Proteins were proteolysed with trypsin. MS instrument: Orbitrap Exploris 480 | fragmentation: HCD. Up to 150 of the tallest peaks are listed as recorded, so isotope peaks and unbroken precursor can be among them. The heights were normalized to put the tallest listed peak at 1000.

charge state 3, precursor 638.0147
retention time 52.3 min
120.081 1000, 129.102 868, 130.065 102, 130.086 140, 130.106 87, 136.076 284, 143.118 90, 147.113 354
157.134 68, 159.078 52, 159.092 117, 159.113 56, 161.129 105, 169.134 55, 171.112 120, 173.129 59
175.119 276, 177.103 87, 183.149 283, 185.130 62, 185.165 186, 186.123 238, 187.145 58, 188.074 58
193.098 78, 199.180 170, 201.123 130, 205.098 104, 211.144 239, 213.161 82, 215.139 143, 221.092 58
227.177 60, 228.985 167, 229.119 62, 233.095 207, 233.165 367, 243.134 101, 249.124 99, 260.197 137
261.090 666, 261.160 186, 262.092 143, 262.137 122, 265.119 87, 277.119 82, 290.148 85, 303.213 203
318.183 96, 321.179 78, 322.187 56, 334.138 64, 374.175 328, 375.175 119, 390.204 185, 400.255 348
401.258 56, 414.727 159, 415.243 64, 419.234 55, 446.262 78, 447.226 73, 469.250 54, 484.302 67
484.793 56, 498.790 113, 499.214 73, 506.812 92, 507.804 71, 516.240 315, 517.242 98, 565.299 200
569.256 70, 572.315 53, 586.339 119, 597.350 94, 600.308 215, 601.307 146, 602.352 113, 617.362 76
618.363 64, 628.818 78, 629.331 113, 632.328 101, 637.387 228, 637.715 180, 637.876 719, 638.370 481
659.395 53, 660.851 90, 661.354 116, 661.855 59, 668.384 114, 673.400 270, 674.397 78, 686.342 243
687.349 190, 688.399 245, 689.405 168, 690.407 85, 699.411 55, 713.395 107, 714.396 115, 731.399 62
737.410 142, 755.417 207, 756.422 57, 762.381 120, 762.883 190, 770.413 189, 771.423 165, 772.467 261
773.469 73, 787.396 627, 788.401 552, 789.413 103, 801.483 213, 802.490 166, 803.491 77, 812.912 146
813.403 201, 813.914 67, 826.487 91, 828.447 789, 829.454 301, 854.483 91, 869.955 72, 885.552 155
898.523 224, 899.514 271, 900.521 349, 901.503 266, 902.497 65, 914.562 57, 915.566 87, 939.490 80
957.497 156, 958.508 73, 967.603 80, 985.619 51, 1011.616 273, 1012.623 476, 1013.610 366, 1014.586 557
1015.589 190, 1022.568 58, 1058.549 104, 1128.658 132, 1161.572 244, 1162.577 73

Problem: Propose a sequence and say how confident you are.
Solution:
#1 RNIVGGASVTEELWPGVK	99%

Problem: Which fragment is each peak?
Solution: 129.102 y1-H2O, 130.086 y1-NH3, 130.106 y1-H2O M+1, 147.113 y1, 159.092 W immonium, 400.255 y4, 401.258 y4 M+1, 419.234 b9-NH3^2, 586.339 y5, 597.350 b6, 668.384 b7, 699.411 y6, 737.410 b8-H2O, 755.417 b8, 756.422 b8 M+1, 826.487 a9, 854.483 b9, 869.955 y17-NH3^2, 939.490 y8-H2O, 957.497 y8, 958.508 y8 M+1, 1058.549 y9

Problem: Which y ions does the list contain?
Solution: y1, y4, y5, y6, y8 and y9.

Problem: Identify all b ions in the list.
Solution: b6, b7, b8 and b9.

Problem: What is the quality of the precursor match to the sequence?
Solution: theoretical_mz=638.0144; error=+0.4 ppm.

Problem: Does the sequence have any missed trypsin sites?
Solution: Count: 1. Location: after R1.